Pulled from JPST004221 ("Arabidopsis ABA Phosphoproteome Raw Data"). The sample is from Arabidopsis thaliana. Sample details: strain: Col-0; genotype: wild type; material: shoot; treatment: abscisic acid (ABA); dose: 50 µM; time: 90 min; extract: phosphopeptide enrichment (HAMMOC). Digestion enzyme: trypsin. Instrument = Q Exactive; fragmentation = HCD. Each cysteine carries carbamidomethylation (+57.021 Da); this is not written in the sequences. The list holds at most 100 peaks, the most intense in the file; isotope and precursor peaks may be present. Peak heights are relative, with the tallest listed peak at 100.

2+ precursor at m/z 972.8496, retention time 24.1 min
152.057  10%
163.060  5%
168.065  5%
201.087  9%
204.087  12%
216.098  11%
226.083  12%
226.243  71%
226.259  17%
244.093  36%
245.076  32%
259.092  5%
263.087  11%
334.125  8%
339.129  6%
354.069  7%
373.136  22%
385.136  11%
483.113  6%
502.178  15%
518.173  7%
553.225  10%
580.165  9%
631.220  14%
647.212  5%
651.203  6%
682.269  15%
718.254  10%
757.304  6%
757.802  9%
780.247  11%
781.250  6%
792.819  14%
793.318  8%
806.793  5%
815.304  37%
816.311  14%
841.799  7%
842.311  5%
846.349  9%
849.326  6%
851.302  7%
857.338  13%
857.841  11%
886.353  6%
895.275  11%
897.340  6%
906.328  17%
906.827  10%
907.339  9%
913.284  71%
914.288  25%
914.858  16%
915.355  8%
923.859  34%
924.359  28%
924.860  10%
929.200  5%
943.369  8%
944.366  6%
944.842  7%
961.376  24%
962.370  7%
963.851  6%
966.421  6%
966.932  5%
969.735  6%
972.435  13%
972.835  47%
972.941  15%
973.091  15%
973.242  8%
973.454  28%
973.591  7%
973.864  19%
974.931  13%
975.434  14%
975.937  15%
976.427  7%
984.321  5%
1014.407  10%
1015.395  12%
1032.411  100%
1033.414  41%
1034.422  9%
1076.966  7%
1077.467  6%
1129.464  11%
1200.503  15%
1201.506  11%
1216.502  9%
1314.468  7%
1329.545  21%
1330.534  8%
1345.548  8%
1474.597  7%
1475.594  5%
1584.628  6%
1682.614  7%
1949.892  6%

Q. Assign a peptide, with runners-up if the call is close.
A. {"NEEEESKDAPAES[Phospho]DAED": 0.99}

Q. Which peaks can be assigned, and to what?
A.
* 1032.41 = b9
* 913.28 = y8
* 1033.41 = b9 M+1
* 815.30 = y8-H3PO4
* 244.09 = b2
* 923.86 = precursor-H3PO4++
* 245.08 = y2-H2O
* 924.36 = precursor-H3PO4++ M+1
* 914.29 = y8 M+1
* 961.38 = b8
* 373.14 = b3
* 1329.55 = b12
* 906.33 = b16++
* 1200.50 = b11
* 502.18 = b4
* 792.82 = b15-H3PO4++
* 816.31 = y8-H3PO4 M+1
* 631.22 = b5
* 857.34 = b16-H3PO4++
* 226.08 = b2-H2O
* 1015.40 = b9-NH3
* 216.10 = a2
* 1129.46 = b10
* 857.84 = b16-H3PO4++ M+1
* 895.28 = y8-H2O
* 1201.51 = b11 M+1
* 263.09 = y2
* 906.83 = b16++ M+1
* 718.25 = b6
* 924.86 = precursor-H3PO4++ M+2
* 1014.41 = b9-H2O
* 1216.50 = y12-H3PO4
* 846.35 = b7
* 201.09 = internal AE
* 580.17 = internal PAES[Phospho]D
* 757.80 = b14-H3PO4++ M+1
* 1034.42 = b9 M+2
* 943.37 = b8-H2O
* 1345.55 = y13-H3PO4
* 793.32 = b15-H3PO4++ M+1
* 334.13 = y3
* 962.37 = b8 M+1
* 841.80 = b15++
* 1314.47 = y12
* 518.17 = y5-H3PO4
* 354.07 = internal S[Phospho]DA
* 1682.61 = b15
* 851.30 = y15++
* 757.30 = b14-H3PO4++
* 483.11 = internal AES[Phospho]D
* 963.85 = precursor-H2O++
* 1584.63 = b15-H3PO4
* 651.20 = internal PAES[Phospho]DA
* 944.37 = b8-H2O M+1
* 984.32 = y9
* 259.09 = internal EE
* 647.21 = y6-H3PO4

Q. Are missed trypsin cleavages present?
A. The missed-cleavage count is 1, with no cut after K7.